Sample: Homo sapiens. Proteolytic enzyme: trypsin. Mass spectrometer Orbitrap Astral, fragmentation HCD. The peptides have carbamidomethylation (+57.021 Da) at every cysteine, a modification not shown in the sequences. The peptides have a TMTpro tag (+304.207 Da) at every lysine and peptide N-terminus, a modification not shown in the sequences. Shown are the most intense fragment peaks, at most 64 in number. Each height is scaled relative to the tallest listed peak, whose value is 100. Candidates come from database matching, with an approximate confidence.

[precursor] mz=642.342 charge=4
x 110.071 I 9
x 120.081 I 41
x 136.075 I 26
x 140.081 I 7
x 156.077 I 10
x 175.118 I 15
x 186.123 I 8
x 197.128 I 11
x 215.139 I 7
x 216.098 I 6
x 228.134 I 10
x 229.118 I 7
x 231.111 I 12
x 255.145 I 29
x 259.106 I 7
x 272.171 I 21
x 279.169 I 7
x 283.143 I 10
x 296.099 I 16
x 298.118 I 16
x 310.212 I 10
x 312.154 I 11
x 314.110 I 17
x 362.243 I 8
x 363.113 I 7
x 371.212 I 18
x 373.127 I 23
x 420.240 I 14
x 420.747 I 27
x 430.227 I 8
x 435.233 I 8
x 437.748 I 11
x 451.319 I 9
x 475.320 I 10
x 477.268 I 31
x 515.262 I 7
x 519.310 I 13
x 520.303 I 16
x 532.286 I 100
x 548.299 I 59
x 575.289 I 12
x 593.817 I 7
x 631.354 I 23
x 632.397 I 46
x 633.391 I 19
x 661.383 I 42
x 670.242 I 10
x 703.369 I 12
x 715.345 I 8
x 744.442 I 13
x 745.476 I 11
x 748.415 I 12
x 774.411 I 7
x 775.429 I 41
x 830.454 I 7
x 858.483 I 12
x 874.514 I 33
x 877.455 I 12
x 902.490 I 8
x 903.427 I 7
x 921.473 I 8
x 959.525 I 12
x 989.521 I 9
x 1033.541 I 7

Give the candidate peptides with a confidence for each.
DGALNVDLTEFQTNLVPYPR
Certainty: 99%

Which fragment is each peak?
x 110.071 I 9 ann ?
x 120.081 I 41 ann immonium F
x 136.075 I 26 ann immonium Y
x 140.081 I 7 ann ?
x 156.077 I 10 ann ?
x 175.118 I 15 ann y1
x 186.123 I 8 ann ?
x 197.128 I 11 ann int VP
x 215.139 I 7 ann int LT
x 216.098 I 6 ann int TN
x 228.134 I 10 ann int LN
x 229.118 I 7 ann int DL
x 231.111 I 12 ann ?
x 255.145 I 29 ann y2-NH3
x 259.106 I 7 ann ?
x 272.171 I 21 ann y2
x 279.169 I 7 ann ?
x 283.143 I 10 ann ?
x 296.099 I 16 ann ?
x 298.118 I 16 ann ?
x 310.212 I 10 ann int LVP
x 312.154 I 11 ann ?
x 314.110 I 17 ann ?
x 362.243 I 8 ann ?
x 363.113 I 7 ann ?
x 371.212 I 18 ann ?
x 373.127 I 23 ann ?
x 420.240 I 14 ann b1
x 420.747 I 27 ann ?
x 430.227 I 8 ann ?
x 435.233 I 8 ann y3
x 437.748 I 11 ann ?
x 451.319 I 9 ann ?
x 475.320 I 10 ann ?
x 477.268 I 31 ann b2
x 515.262 I 7 ann y4-NH3
x 519.310 I 13 ann ?
x 520.303 I 16 ann a3
x 532.286 I 100 ann y4
x 548.299 I 59 ann b3
x 575.289 I 12 ann ?
x 593.817 I 7 ann ?
x 631.354 I 23 ann y5
x 632.397 I 46 ann ?
x 633.391 I 19 ann a4
x 661.383 I 42 ann b4
x 670.242 I 10 ann ?
x 703.369 I 12 ann ?
x 715.345 I 8 ann ?
x 744.442 I 13 ann y6
x 745.476 I 11 ann ?
x 748.415 I 12 ann ?
x 774.411 I 7 ann ?
x 775.429 I 41 ann b5
x 830.454 I 7 ann ?
x 858.483 I 12 ann y7
x 874.514 I 33 ann ?
x 877.455 I 12 ann ?
x 902.490 I 8 ann ?
x 903.427 I 7 ann ?
x 921.473 I 8 ann ?
x 959.525 I 12 ann y8
x 989.521 I 9 ann b7
x 1033.541 I 7 ann ?

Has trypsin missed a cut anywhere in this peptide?
Zero missed sites.

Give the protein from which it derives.
Tubulin alpha-1A chain (TUBA1A, Q71U36), residues 245 to 264 (other genes whose proteins hold it: 6).

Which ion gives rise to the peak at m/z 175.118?
The m/z 175.118 peak is y1, meaning the last residue (R), charge 1+.

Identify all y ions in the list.
y1, y2, y3, y4, y5, y6, y7 and y8.